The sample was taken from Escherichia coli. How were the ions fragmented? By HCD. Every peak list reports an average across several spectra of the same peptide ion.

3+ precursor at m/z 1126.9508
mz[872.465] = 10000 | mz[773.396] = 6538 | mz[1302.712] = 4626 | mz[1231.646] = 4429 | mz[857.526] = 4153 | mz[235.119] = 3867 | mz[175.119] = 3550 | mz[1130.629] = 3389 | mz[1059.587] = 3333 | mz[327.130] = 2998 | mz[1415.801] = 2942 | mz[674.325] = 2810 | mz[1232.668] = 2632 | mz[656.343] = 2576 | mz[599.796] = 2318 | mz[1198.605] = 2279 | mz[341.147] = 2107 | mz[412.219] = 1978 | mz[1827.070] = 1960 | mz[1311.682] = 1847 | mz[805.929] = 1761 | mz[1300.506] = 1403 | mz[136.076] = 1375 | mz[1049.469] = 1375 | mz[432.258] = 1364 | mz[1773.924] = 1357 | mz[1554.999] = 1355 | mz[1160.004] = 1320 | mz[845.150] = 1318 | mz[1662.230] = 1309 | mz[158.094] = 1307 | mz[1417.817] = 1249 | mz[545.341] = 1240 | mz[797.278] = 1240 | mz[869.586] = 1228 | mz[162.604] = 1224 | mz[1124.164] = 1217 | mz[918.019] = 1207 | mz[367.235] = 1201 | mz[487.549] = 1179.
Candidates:
1) PHPDQVVVPDNILQGLQLLATASDGALALISGR: 0.99
Mods: none; Elemental formula: C149H248N42O47; Matched intensity: 75%; Protein: Trehalose-6-phosphate phosphatase (otsB, P31678); Stretches of unproven order: P1-H2, P3-V6, P9-N11, L13-Q14, G15-L18, S23-D24, G25-A28, I30-G32
Labelled peaks:
- y1, 175.119
- y4, 432.258
- y5, 545.341
- y9, 857.526
- y11, 1059.587
- y12, 1130.629
- y13, 1231.646
- y14, 1302.712
- y15, 1415.801
- y19, 1827.070
- b2, 235.119
- b6, 674.325
- b7, 773.396
- b8, 872.465
- b11, 1198.605
- b11 2+, 599.796
- b12, 1311.682
- b12 2+, 656.343
- y1-NH3, 158.094
- internal PDN, 327.130
- internal PDQ, 341.147
- y13 iso1, 1232.668